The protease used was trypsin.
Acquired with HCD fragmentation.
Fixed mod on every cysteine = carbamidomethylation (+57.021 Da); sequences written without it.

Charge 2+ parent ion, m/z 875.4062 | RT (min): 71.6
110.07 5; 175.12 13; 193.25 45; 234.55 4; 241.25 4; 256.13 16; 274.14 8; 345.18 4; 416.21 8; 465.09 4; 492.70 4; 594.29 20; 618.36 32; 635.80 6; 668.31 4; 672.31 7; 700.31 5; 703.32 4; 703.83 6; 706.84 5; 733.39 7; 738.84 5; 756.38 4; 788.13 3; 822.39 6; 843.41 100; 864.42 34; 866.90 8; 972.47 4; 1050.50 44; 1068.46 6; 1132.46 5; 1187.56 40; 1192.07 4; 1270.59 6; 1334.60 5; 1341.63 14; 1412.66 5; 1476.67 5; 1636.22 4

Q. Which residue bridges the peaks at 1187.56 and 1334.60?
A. Peak-to-peak difference 147.04; matches methionine (M) with oxidation, residue mass 147.04.

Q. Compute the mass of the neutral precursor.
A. By the relation M = (m/z − 1.00728) × 2, M is 1748.798 Da.

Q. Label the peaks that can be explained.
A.
843.41 parent-CH4SO++
1050.50 y9
1187.56 y10
864.42 y8
618.36 y6
594.29 y10++
256.13 b3-H2O
1341.63 y12-CH4SO
175.12 y1
274.14 b3
416.21 b5
733.39 y7
672.31 a7
1270.59 y11-CH4SO
703.83 y12++ 13C
822.39 b8-CH4SO
1068.46 b10-CH4SO
1476.67 y13
110.07 imm. H
1132.46 b10
738.84 y13++
1334.60 y11
706.84 y13-CH4SO++
700.31 b7
703.32 y12++
345.18 b4

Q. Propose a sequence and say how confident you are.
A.
  SSVAAM[+15.9949]HWMDGSVVTR	99%

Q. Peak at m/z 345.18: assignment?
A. Ion b4 is the peak at m/z 345.18: the first 4 residues (SSVA), charge 1+.

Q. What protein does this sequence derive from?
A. Vitamin K-dependent protein Z (PROZ, P22891), residues 344 to 359.

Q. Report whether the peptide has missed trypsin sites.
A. Missed cleavages: none.